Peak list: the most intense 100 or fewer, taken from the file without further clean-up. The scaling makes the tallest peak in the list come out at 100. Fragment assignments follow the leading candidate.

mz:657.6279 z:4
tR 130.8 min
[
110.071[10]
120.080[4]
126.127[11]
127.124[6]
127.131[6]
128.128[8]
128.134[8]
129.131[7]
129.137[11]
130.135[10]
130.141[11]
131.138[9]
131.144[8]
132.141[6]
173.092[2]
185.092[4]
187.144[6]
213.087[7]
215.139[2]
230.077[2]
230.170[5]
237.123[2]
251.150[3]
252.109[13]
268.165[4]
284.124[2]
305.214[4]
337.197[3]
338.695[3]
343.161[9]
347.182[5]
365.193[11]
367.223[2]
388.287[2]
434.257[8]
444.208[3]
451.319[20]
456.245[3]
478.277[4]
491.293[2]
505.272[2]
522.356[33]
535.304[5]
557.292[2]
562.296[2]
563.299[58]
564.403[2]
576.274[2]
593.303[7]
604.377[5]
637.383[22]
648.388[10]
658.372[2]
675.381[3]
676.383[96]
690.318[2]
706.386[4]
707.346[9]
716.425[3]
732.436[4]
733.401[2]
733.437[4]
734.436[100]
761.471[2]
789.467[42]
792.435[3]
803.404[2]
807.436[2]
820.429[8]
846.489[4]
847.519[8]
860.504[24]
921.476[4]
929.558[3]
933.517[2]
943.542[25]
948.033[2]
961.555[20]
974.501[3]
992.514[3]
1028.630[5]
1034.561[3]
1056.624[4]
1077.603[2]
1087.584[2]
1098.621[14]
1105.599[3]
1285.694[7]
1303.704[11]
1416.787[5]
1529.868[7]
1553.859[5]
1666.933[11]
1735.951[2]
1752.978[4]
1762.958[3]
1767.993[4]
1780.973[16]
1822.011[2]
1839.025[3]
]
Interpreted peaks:
451.319,y(1) +K(+304.21)
522.356,y(2) +A
637.383,y(3) +D
734.436,y(4) +P
847.519,y(5) +I
1098.621,y(7) +HN
1553.859,y(11)
1767.993,y(13) +TL
1839.025,y(14) +A
434.257,b(1) +(+304.21)-E
563.299,b(2) +E
676.383,b(3) +I
789.467,b(4) +L
860.504,b(5) +A
961.555,b(6) +T
1303.704,b(9) +LND
1416.787,b(10) +L
1529.868,b(11) +I
1666.933,b(12) +H
1780.973,b(13) +N
716.425,y(4)-H2O
1822.011,y(14)-NH3
943.542,b(6)-H2O
1056.624,b(7)-H2O
1285.694,b(9)-H2O
1762.958,b(13)-H2O
535.304,a(2)
648.388,a(3)
761.471,a(4)
1752.978,a(13)
173.092,int AT
185.092,int PD-CO
187.144,int TL-CO
213.087,int PD
215.139,int TL
230.077,int ND
251.150,int IH
252.109,int HN
284.124,int PDA
343.161,int LND
365.193,int IHN
444.208,int TLND
456.245,int LNDL
478.277,int LIHN
110.071,imm(H)
305.214,intact tag
126.127,tag reporter
127.124,tag reporter
127.131,tag reporter
128.128,tag reporter
128.134,tag reporter
129.131,tag reporter
129.137,tag reporter
130.135,tag reporter
130.141,tag reporter
131.138,tag reporter
131.144,tag reporter
132.141,tag reporter
Putative peptide: (+304.21)-EEILATLNDLIHNIPDAK(+304.21)
Posterior probability: 99%
Modifications: a TMTpro tag on the N-terminus and a TMTpro tag on K18
Chemical formula: C105[13C]14H197N25[15N]4O36
Monoisotopic mass: 2626.4827 Da
Bonds covered: 16 of 17
Protein: Cytoskeleton-associated protein 2 (Ckap2, Q3V1H1)
Residues: 430-447
Precursor neutral mass: 2626.482 Da
Order not fixed by the main ion series: N8-D9

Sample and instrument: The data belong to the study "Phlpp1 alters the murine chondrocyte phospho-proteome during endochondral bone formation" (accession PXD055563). Organism of origin: Mus musculus. Digest: trypsin. The data come from Orbitrap Fusion Lumos.